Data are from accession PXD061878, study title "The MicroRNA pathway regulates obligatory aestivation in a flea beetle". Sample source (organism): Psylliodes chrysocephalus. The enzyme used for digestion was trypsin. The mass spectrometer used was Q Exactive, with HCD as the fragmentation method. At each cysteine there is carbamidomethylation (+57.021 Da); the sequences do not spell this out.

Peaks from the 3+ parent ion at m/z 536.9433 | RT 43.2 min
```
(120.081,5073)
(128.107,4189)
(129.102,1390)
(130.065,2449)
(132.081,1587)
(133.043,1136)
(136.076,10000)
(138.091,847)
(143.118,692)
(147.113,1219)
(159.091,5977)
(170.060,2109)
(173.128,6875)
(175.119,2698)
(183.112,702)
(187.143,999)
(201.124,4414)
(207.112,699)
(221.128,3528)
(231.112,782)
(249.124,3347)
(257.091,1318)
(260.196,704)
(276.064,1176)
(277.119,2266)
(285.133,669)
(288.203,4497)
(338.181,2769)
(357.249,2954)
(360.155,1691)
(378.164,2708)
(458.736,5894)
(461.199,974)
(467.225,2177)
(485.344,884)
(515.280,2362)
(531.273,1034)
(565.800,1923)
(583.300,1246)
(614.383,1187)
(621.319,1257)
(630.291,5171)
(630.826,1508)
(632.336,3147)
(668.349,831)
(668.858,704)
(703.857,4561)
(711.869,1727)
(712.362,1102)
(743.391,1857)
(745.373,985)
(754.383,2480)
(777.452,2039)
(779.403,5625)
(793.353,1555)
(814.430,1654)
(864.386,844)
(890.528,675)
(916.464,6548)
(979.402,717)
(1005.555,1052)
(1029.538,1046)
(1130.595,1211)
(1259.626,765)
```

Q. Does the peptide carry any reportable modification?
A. Nope.

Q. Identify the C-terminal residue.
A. Lysine (K)

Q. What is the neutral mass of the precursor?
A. Take the m/z, subtract 1.00728, multiply what remains by 3, and you get 1607.808 Da.

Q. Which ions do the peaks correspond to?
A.
immonium Y: 136.076
immonium W: 159.091
y3: 357.249
y6: 777.452
y12²⁺: 711.869
y10-H2O²⁺: 630.826
y1-H2O: 129.102
y9²⁺: 583.300
y1: 147.113
y5: 614.383
immonium C(cam): 133.043
y8: 1005.555
parent-NH3³⁺: 531.273
y4: 485.344
y11²⁺: 668.349
y2: 260.196
y7: 890.528

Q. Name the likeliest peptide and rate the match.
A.
- WSGLCDLYEKPLK: secure
Another precursor seems to contribute: VTFETIHFTNEIR/3 at m/z 536.28, with y1 175.119, b2 201.124, y2 288.203, y5 632.336, y6 779.403, y7 916.464, y9 1130.595